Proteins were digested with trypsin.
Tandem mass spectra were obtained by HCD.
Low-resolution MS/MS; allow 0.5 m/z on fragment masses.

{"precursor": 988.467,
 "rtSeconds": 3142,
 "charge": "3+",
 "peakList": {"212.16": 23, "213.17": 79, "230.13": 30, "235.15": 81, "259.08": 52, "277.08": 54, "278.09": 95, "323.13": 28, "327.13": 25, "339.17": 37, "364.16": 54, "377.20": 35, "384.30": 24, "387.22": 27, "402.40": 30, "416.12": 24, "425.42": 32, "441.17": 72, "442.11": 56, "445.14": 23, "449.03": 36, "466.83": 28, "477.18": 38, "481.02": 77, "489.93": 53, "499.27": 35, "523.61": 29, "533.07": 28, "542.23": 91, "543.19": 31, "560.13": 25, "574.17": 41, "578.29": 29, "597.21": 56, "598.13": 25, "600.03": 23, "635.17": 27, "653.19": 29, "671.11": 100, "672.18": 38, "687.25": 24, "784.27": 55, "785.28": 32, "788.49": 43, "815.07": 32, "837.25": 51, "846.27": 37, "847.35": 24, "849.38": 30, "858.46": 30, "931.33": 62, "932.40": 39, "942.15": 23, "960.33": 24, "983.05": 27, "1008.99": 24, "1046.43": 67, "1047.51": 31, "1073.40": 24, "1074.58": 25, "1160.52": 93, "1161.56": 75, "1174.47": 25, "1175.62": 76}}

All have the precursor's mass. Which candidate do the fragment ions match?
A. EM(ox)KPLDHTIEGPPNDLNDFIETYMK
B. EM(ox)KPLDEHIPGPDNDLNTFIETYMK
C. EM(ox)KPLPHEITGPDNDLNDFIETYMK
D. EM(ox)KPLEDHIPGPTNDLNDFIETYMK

Answer: C

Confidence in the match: 0.99
Peak assignments:
ion	m/z
b2	277.08
y2	278.09
a3	377.20
b3-H2O	387.22
b7²⁺	425.42
y3	441.17
b8²⁺	489.93
y8²⁺	523.61
y4	542.23
y4 iso1	543.19
y5-H2O	653.19
y6	784.27
y6 iso1	785.28
b14²⁺	788.49
b15²⁺	846.27
b7	849.38
y7	931.33
y7 iso1	932.40
b8-H2O	960.33
y8	1046.43
y8 iso1	1047.51
b9-NH3	1074.58
y9	1160.52
y9 iso1	1161.56